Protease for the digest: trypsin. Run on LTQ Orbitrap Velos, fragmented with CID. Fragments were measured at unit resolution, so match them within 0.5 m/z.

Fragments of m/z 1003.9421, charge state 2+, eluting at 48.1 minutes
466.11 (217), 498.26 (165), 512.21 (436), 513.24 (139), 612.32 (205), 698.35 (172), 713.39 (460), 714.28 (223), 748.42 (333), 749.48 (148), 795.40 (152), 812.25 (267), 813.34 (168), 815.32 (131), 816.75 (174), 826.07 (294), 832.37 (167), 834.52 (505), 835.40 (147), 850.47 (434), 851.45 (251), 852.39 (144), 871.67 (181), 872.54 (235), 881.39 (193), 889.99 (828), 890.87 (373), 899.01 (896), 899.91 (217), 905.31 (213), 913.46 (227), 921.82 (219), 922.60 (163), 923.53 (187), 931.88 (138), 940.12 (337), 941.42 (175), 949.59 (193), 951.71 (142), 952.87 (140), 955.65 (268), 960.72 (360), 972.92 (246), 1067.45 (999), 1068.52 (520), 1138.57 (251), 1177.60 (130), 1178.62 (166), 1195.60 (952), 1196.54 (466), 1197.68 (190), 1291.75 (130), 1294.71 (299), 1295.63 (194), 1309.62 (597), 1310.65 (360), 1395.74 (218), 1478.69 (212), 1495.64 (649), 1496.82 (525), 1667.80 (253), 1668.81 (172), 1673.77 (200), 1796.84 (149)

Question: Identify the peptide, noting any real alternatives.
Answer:
1. PIEGDWNGAGC[+57.0215]HTNYSTK (99%)

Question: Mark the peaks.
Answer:
- y9, 1067.45
- y11, 1195.60
- y16²⁺, 899.01
- y13, 1495.64
- y12, 1309.62
- y13 iso1, 1496.82
- y9 iso1, 1068.52
- y15²⁺, 834.52
- y11 iso1, 1196.54
- y6, 713.39
- b5, 512.21
- y7, 850.47
- y12 iso1, 1310.65
- y13²⁺, 748.42
- b12, 1294.71
- y17²⁺, 955.65
- b7, 812.25
- y15, 1667.80
- y10, 1138.57
- y6 iso1, 714.28
- b13, 1395.74
- y13-NH3, 1478.69
- y5, 612.32
- b12 iso1, 1295.63
- b9-NH3, 923.53
- b6, 698.35
- y15 iso1, 1668.81
- b7 iso1, 813.34
- y7-H2O, 832.37
- y11-NH3, 1178.62
- y4, 498.26
- b7-NH3, 795.40
- y16, 1796.84
- b5 iso1, 513.24
- y11-H2O, 1177.60

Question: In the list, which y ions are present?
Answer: y4, y5, y6, y7, y9, y10, y11, y12, y13, y15, y16 and y17.

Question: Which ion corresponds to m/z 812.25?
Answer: You are looking at b7 at m/z 812.25, which corresponds to the first 7 residues (PIEGDWN), charge 1+.

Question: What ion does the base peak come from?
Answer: m/z 1067.45 is identified as y9, representing the last 9 residues (GCHTNYSTK), charge 1+.

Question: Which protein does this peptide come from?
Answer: Glutamine synthetase, chloroplastic/mitochondrial (GLN2, Q43127), residues 296 to 313 (other genes whose proteins hold it: 2).